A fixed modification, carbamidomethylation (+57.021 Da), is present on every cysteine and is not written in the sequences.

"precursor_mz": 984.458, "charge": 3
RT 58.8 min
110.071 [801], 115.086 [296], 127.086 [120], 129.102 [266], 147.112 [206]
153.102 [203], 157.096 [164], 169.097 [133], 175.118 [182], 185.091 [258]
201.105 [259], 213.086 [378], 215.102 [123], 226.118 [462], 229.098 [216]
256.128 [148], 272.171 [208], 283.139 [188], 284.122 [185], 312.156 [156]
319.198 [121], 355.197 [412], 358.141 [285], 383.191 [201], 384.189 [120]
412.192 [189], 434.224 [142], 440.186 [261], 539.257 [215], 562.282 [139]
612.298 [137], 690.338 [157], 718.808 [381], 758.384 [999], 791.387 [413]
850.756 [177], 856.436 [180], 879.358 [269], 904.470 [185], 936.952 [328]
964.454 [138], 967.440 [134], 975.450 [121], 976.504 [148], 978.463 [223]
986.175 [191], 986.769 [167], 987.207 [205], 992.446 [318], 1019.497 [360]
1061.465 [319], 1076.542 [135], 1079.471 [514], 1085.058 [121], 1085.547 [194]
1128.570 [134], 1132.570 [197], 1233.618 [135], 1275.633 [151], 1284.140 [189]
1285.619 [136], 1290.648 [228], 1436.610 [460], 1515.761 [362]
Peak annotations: 110.071 is imm(H); 129.102 is y1-H2O; 147.112 is y1; 157.096 is int(VG); 185.091 is int(SP); 201.105 is int(PM-CO); 226.118 is int(PQ); 229.098 is int(PM); 283.139 is int(PQG); 319.198 is y3; 358.141 is int(PME); 384.189 is int(PQGT); 412.192 is a4; 434.224 is y4; 440.186 is b4; 539.257 is b5; 562.282 is y5; 612.298 is int(PQGTLD); 690.338 is y6; 718.808 is b14(2+); 758.384 is y14(2+); 791.387 is y7; 879.358 is b9; 904.470 is y8; 936.952 is y17(2+); 978.463 is parent-H2O(3+); 992.446 is b10; 1019.497 is y9; 1061.465 is b11-H2O; 1079.471 is b11; 1233.618 is y11; 1290.648 is y12; 1436.610 is b14; 1515.761 is y14
Leading candidate: TSNHVGN[Ammonia-loss]GEISPMEPQGTLDITQQDTAK (0.70) / another sequence or form (0.30)
Measured neutral mass: 2950.352 Da

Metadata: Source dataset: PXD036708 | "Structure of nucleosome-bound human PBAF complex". organism=Homo sapiens. Experimental condition: strain: Expi293F; material: purified recombinant PBAF complex bound to acetylated nucleosome; treatment: DSS cross-linking with ADP-BeF3. The protease used was trypsin. MS2 spectra: HCD, acquired on Q Exactive.